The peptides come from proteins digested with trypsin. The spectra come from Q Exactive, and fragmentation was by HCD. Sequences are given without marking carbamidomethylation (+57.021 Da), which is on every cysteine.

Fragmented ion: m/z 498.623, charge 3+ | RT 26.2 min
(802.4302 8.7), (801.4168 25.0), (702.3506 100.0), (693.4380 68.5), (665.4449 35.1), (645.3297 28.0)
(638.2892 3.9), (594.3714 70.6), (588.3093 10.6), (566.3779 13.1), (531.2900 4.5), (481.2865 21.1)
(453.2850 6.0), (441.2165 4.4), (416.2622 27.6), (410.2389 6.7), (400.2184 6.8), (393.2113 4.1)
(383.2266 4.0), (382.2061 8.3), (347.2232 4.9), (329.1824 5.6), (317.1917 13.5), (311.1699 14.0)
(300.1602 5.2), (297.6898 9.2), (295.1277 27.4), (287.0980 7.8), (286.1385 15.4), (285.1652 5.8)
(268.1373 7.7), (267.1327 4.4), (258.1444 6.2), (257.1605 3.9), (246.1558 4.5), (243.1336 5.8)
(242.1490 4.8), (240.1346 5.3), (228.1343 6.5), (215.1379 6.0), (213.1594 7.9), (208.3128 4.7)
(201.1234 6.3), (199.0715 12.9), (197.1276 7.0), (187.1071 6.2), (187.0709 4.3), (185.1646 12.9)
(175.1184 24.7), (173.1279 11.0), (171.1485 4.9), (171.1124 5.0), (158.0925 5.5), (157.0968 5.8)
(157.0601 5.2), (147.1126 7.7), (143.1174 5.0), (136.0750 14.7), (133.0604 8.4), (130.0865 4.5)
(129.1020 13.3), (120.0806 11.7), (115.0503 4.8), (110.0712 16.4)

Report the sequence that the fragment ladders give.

The precursor is at m/z 498.623, its charge is 3+, and its neutral mass is 1492.847 Da.

y series, read from the C-terminus, beginning at water plus a proton (19.018):
y1 175.1184: +156.1006 = R
y2 246.1558: +71.0374 = A
y3 317.1917: +71.0359 = A
y4 416.2622: +99.0705 = V
y5 531.2900: +115.0278 = D
y6 588.3093: +57.0193 = G
y7 645.3297: +57.0204 = G
y8 702.3506: +57.0209 = G
y9 801.4168: +99.0662 = V
Between the last y ion and the whole peptide (MH+): 692.44 = a gap of unknown composition

b series, N-terminal end first, starting from the mass of a proton (1.007):
b2 285.1652: +284.1579 = possibly Q + R
b4 481.2865: +196.1213 = possibly P + V
b5 594.3714: +113.0849 = L/I
b6 693.4380: +99.0666 = V

Putting the steps together: <284.1579><196.1213>LVVGGGDVAAR. This is not a full sequence. Mass does not tell L from I, so L stands for either.

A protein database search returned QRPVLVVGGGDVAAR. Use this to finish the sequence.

284.1579: QR, 284.160 by calculation
196.1213: PV, 196.121 by calculation
Total: 1492.847 Da calculated, 1492.847 Da from the precursor.

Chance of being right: 99%
Assignments: 702.3506 (y8), 594.3714 (b5), 693.4380 (b6), 665.4449 (a6), 645.3297 (y7), 416.2622 (y4), 801.4168 (y9), 175.1184 (y1), 481.2865 (b4), 286.1385 (internal-DVA), 317.1917 (y3), 129.1020 (internal-VG-CO), 566.3779 (a5), 185.1646 (internal-VL-CO), 588.3093 (y6), 297.6898 (b5++), 213.1594 (internal-VL), 287.0980 (internal-GGGD), 268.1373 (b2-NH3), 197.1276 (internal-PV), 285.1652 (b2), 157.0968 (internal-VG), 158.0925 (y1-NH3), 171.1124 (internal-VA), 143.1174 (internal-VA-CO), 347.2232 (b6++), 115.0503 (internal-GG), 242.1490 (internal-VAA), 531.2900 (y5), 246.1558 (y2)